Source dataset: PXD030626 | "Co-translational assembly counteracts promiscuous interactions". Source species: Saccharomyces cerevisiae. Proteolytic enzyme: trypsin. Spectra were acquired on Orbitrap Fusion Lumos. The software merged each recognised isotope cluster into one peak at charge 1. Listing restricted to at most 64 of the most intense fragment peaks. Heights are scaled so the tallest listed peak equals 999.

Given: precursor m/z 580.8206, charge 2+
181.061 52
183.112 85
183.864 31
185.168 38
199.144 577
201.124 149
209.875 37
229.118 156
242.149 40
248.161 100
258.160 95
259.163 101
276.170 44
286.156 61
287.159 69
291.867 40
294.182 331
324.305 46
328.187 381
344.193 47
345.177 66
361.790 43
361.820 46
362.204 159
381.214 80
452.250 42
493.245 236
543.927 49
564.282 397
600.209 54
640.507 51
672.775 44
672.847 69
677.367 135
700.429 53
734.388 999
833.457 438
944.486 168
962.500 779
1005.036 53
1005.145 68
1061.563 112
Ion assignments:
- b2, 199.144
- internal VE-CO, 201.124
- internal VE, 229.118
- internal GLA, 242.149
- y2, 248.161
- b3, 328.187
- y3-H2O, 344.193
- y3-NH3, 345.177
- y3, 362.204
- y4, 493.245
- y5, 564.282
- y6, 677.367
- y7, 734.388
- y8, 833.457
- y9-H2O, 944.486
- y9, 962.500
- y10, 1061.563
Ranked matches:
1. VVEVGLAMNTK | firm, 99%
Molecular formula: C50H89N13O16S
Calculated monoisotopic mass: 1159.6271 Da
Cleavages seen: 9 of 10
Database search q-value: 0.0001
Neutral mass: 1159.627 Da